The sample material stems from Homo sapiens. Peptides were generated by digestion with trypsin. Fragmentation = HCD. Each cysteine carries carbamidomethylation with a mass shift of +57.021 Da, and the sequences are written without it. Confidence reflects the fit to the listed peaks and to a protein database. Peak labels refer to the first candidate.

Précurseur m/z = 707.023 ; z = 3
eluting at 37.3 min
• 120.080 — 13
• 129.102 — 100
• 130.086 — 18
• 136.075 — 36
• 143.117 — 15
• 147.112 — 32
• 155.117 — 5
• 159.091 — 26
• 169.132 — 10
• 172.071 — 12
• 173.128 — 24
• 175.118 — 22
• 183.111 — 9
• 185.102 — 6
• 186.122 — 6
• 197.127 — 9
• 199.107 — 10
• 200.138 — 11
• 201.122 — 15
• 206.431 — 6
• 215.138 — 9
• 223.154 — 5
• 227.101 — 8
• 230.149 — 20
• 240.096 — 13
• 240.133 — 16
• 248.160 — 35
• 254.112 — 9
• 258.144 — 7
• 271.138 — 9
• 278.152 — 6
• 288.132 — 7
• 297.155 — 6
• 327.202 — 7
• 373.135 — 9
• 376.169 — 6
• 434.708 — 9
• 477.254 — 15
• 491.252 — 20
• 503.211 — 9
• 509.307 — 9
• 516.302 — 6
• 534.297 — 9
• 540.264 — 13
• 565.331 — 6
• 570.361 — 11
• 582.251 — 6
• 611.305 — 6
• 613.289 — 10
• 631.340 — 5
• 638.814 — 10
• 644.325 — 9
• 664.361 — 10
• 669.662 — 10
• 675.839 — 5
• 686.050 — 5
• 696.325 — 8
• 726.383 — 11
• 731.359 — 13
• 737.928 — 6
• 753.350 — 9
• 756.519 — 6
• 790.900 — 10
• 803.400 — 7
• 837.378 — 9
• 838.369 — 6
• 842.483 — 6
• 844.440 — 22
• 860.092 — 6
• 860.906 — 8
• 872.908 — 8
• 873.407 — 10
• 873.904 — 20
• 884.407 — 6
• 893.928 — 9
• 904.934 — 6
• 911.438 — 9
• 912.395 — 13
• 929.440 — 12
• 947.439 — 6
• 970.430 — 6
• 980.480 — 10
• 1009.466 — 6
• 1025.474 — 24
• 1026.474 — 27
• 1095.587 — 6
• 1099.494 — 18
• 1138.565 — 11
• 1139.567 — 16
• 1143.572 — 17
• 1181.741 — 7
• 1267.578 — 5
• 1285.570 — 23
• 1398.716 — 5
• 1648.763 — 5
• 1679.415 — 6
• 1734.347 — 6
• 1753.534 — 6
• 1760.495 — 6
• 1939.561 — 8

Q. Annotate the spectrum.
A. 129.10: y1-H2O, 130.09: y1-NH3, 136.08: Y immonium, 147.11: y1, 173.13: a2, 183.11: b2-H2O, 201.12: b2, 230.15: y2-H2O, 248.16: y2, 373.14: int(NEE), 491.25: b9++, 540.26: y4, 644.33: b6, 731.36: b7, 844.44: b8, 912.40: y7, 1025.47: y8, 1026.47: y8 M+1, 1138.57: y9

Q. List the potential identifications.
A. LSAKEDSIHILNEEYETK, confident, 99%